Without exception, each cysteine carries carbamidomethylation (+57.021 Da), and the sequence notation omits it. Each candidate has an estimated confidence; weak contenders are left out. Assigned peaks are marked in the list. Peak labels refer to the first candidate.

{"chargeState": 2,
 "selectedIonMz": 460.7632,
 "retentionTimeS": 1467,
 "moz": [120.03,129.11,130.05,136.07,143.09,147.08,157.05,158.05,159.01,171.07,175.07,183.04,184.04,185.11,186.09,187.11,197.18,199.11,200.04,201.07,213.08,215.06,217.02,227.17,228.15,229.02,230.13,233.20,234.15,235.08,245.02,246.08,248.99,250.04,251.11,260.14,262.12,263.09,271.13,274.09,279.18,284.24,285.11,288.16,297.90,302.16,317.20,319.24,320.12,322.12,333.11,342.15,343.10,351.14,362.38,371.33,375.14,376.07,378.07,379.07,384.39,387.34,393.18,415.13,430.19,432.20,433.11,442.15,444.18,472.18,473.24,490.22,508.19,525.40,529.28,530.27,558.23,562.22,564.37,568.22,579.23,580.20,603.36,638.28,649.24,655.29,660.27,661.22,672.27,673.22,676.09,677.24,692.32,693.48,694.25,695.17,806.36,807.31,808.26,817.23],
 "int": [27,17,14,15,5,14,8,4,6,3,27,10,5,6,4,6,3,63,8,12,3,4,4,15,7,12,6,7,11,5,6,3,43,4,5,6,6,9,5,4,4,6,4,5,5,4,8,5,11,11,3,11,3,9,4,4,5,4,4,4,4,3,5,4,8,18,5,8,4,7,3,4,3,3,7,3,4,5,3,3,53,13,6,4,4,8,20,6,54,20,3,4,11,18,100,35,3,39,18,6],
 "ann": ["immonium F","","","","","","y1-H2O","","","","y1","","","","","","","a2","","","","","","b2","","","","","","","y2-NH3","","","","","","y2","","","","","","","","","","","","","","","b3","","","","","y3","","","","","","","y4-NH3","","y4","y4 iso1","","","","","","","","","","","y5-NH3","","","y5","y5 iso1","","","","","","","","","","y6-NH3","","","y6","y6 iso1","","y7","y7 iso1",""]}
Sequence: ILDFGLSR
Reliability: 0.99
Monoisotopic mass: 919.5127 Da; Error: -0.9 ppm; Matched intensity: 43%; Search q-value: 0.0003; Organism: Drosophila melanogaster

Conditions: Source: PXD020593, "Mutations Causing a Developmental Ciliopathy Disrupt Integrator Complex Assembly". The study covers Drosophila melanogaster and Homo sapiens. Enzymatic digestion was performed using trypsin. Mass spectrometer: Orbitrap Fusion. Expect fragment mass errors of up to 0.5 m/z.